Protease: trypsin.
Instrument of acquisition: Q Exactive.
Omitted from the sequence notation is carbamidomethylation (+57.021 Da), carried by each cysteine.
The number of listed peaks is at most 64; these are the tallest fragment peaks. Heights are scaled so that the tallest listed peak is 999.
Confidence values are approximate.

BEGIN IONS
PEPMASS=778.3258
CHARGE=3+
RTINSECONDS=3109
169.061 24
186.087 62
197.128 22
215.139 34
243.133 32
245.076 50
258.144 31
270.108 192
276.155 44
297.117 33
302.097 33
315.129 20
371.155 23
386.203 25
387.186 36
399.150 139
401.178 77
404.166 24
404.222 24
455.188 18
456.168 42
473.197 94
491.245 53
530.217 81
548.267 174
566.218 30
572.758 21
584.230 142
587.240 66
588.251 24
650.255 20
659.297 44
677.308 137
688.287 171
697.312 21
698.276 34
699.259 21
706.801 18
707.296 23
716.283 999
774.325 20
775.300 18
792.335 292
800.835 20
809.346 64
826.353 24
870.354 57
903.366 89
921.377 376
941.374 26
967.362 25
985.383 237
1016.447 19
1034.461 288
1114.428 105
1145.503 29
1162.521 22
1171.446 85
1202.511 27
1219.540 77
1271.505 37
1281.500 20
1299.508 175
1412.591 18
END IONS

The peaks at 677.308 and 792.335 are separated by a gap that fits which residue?
The gap amounts to 115.027; the matching residue is aspartate (D) at residue mass 115.027.

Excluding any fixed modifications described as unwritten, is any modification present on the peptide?
No, none.

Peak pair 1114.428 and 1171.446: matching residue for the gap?
Here the gap is 57.018, a match for glycine (G) with its residue mass of 57.021.

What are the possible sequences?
{"REDEGEPGDEGQLEDEGSQEK": 0.99}

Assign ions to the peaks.
ion	m/z
int(GQ)	186.087
int(LE-CO)	215.139
int(LE)	243.133
int(ED)	245.076
y2-H2O	258.144
int(PGD)	270.108
y2	276.155
int(EGQ-H2O)	297.117
int(DEG)	302.097
int(EGQ)	315.129
y3-H2O	386.203
y3-NH3	387.186
int(EPGD)	399.150
b3	401.178
int(PGDEG)	456.168
y4	491.245
b4	530.217
y5	548.267
y10-H2O++	572.758
int(PGDEGQ)	584.230
b5	587.240
b12++	650.255
y6-H2O	659.297
y6	677.308
a6	688.287
b6-H2O	698.276
b6-NH3	699.259
b13++	706.801
b6	716.283
y7-H2O	774.325
y7	792.335
y15-NH3++	800.835
y15++	809.346
b8	870.354
y8-H2O	903.366
y8	921.377
b9	985.383
y9-H2O	1016.447
y9	1034.461
b10	1114.428
y10-NH3	1145.503
y10	1162.521
b11	1171.446
y11-NH3	1202.511
y11	1219.540
a12	1271.505
b12-H2O	1281.500
b12	1299.508
b13	1412.591

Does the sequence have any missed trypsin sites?
missed=1; after R1.

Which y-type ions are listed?
y2, y4, y5, y6, y7, y8, y9, y10, y11 and y15.